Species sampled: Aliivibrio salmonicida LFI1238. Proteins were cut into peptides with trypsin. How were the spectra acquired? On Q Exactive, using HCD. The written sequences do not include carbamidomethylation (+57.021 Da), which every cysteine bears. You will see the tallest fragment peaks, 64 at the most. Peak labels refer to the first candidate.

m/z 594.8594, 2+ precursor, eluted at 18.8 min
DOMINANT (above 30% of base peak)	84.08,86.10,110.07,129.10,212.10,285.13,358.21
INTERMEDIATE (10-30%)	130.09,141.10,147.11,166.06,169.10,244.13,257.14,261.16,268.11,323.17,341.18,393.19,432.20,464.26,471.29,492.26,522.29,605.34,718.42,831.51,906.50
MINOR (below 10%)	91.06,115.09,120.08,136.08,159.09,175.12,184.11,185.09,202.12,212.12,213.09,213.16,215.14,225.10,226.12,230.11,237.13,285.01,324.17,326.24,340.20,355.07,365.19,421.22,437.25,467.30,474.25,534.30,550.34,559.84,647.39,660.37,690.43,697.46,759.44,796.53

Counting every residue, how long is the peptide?
Its length is 11 residues.

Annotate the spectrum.
84.08 (imm. K-NH3); 86.10 (imm. L/I); 110.07 (imm. H); 129.10 (y1-H2O); 130.09 (y1-NH3); 141.10 (a2); 147.11 (y1); 169.10 (b2); 184.11 (int. PN-CO); 185.09 (int. PS); 212.10 (int. PN); 213.16 (int. VL); 225.10 (int. SH); 237.13 (int. HV); 244.13 (y2-NH3); 261.16 (y2); 324.17 (int. SHV); 326.24 (int. VLI); 340.20 (y3-H2O); 341.18 (y3-NH3); 358.21 (y3); 365.19 (a4); 393.19 (b4); 421.22 (int. PSHV); 437.25 (int. SHVL); 464.26 (a5); 467.30 (y8 2+); 471.29 (y4); 474.25 (b5-H2O); 492.26 (b5); 534.30 (int. PSHVL); 550.34 (y10-H2O 2+); 605.34 (b6); 647.39 (int. PSHVLI); 690.43 (a7); 697.46 (y6); 718.42 (b7); 796.53 (y7); 831.51 (b8)

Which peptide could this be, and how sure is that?
APSHVLIIPNK
Estimated confidence: confident
Runners-up: -